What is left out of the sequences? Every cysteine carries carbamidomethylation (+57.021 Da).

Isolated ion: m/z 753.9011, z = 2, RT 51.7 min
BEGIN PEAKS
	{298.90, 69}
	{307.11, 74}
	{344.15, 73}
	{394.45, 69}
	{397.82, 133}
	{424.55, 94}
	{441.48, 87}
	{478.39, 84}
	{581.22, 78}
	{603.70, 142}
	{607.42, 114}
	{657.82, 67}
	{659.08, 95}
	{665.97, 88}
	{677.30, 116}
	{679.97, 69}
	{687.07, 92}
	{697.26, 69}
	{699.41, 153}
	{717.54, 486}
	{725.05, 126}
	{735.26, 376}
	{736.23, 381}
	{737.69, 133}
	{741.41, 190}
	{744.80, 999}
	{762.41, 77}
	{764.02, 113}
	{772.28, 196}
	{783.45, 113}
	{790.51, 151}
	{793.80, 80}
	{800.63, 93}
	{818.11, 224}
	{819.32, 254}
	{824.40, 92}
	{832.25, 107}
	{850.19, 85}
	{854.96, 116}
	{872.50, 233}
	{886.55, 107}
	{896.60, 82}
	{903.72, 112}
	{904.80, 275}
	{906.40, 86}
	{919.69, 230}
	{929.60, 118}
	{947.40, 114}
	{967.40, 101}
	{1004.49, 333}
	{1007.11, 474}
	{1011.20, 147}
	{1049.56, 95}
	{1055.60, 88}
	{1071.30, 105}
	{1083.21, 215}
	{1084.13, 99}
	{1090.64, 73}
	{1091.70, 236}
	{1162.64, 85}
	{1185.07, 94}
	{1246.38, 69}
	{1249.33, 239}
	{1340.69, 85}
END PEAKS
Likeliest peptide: TGVSASTWNTIITR
Confidence in the match: 99%
Not ruled out: -
Modifications: none; Formula: C65H107N19O22; Calculated mass: 1505.7838 Da; Cleavages seen: 6 of 13; Measured neutral mass: 1505.788 Da
Ion assignments: 603.70: y(5), 717.54: y(6), 744.80: precursor-H2O++, 762.41: a(8), 790.51: b(8), 886.55: b(9)-H2O or y(7)-NH3, 903.72: y(7), 1004.49: y(8), 1090.64: a(11), 1091.70: y(9), 1162.64: y(10)

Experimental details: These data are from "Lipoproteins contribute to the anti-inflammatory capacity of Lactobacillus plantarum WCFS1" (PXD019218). Sample source (organism): Lactiplantibacillus plantarum WCFS1. Lactobacillus plantarum WCFS1 wild type and its lgt (prolipoprotein diacylglyceryl transferase) deletion mutant were compared by proteomics of culture supernatant proteins. The aim was to see how loss of lipoprotein acylation changes the secreted proteins, including release of lipoproteins. Experimental condition: strain: WCFS1; material: culture supernatant proteins; medium: chemically defined medium; extract: TCA precipitation, SDS-PAGE gel slices; genotype: lgt deletion mutant; fraction: gel slice 5. The protein sample was treated with trypsin for digestion. The fragmentation method was CID, and the measurements were made on LTQ Orbitrap. Low-resolution MS/MS; allow 0.5 m/z on fragment masses.